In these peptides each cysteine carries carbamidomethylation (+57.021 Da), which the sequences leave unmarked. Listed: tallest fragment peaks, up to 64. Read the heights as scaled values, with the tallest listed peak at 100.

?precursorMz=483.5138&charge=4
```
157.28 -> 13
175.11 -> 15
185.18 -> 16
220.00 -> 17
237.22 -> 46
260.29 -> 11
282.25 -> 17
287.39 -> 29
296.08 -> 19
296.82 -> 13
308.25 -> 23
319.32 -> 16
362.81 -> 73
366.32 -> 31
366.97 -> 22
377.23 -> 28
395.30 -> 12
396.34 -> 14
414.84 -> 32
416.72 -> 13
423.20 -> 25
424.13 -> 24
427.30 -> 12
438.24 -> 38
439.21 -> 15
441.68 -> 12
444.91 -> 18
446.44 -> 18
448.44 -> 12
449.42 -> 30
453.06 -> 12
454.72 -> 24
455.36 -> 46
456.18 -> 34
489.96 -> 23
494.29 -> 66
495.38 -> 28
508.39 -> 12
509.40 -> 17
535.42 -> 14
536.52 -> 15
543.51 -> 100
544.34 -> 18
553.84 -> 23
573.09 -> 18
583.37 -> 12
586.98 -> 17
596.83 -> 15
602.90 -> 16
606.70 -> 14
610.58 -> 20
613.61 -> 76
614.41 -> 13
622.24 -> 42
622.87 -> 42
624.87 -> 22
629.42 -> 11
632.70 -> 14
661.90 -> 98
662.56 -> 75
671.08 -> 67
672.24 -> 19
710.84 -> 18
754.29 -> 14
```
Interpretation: VHAVSPPGTPAGESKEIVR
Estimated confidence: 99%
Molecular formula: C84H139N25O27; Calculated mass: 1930.0272 Da; Precursor mass error: -0.6 ppm; Organism: Sus scrofa; Neutral mass: 1930.026 Da; Residues the ladder does not order: V1-H2, V4-S5, G8-T9, P10-G12, S14-V18
Fragment annotation:
y1: 175.11
b2: 237.22
b3: 308.25
y10 3+: 362.81
y6 2+: 366.32
b5: 494.29
b5 isotope: 495.38
b12 2+: 536.52
y10 2+: 543.51
y12 2+: 622.24
y13 2+: 671.08

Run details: The sample was sourced from Sus scrofa domesticus. Recorded for this sample: strain: Pietrain; material: epididymal spermatozoa; health: mature fertile; fraction: gel band 17; extract: SDS extraction, SDS-PAGE in-gel tryptic digest. The protein sample was treated with trypsin for digestion. For these measurements the instrument was LTQ Orbitrap Velos and fragmentation was done by CID. Fragments were measured at unit resolution, so match them within 0.5 m/z.